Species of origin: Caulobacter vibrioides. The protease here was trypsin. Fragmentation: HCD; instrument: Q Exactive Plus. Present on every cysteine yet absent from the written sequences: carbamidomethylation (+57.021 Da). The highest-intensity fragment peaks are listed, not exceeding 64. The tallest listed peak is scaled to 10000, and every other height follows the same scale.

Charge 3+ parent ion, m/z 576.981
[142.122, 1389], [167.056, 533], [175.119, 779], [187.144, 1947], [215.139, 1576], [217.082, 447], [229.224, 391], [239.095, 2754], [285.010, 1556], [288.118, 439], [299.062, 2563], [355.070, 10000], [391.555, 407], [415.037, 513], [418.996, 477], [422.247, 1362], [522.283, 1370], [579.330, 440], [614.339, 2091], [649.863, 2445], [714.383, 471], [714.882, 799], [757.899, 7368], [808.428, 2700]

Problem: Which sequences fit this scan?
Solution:
1) LTSEAALAEGALEAARR - 0.99

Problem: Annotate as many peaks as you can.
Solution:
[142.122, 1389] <unknown>, [167.056, 533] <unknown>, [175.119, 779] <y1>, [187.144, 1947] <a2>, [215.139, 1576] <b2>, [217.082, 447] <internal SE>, [229.224, 391] <unknown>, [239.095, 2754] <unknown>, [285.010, 1556] <unknown>, [288.118, 439] <internal SEA>, [299.062, 2563] <unknown>, [355.070, 10000] <unknown>, [391.555, 407] <unknown>, [415.037, 513] <unknown>, [418.996, 477] <unknown>, [422.247, 1362] <y8(2+)>, [522.283, 1370] <y10(2+)>, [579.330, 440] <unknown>, [614.339, 2091] <y12(2+)>, [649.863, 2445] <y13(2+)>, [714.383, 471] <y14(2+)>, [714.882, 799] <y14(2+) M+1>, [757.899, 7368] <y15(2+)>, [808.428, 2700] <y16(2+)>

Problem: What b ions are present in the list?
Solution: b2.

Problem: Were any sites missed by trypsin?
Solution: 1 missed: after R16.

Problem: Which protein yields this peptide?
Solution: Intermediate filament-like cell shape determinant creS (creS, A0A0H3CD98), residues 420 to 436.

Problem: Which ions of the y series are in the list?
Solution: y1, y8, y10, y12, y13, y14, y15 and y16.